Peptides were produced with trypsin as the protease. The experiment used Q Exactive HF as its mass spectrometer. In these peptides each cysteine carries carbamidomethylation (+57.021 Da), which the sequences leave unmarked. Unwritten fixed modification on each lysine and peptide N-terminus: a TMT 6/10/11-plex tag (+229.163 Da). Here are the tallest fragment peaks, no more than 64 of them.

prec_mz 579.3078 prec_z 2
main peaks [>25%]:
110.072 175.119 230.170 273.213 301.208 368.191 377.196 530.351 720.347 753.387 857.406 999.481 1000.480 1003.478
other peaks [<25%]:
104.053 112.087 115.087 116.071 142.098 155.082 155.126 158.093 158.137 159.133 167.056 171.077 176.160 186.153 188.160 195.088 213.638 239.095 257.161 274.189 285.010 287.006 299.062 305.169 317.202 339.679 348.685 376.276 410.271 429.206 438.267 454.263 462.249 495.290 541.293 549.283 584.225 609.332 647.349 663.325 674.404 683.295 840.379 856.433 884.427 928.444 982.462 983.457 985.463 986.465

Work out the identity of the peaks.
y1 175.119, y2 274.189, y4 462.249, y5 549.283, y6 663.325, y7 720.347, y8 857.406, y8^2 429.206, b1 301.208, b2 438.267, b3 495.290, b4 609.332, b4^2 305.169, b5^2 348.685, b6 753.387, b6^2 377.196, b7 884.427, y1-17 158.093, y2-17 257.161, y8-17 840.379, b5-18^2 339.679, b6-18^2 368.191, a1 273.213, a2 410.271, a7 856.433, int(HG) 195.088, immonium M 104.053, immonium H 110.072, immonium R-17 112.087, cleaved tag 230.170

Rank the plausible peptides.
AHGNSGMVR (0.99)

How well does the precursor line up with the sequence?
We calculate m/z 579.3060, so the error is +3.1 ppm.

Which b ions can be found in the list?
b1, b2, b3, b4, b5, b6 and b7.

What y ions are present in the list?
y1, y2, y4, y5, y6, y7 and y8.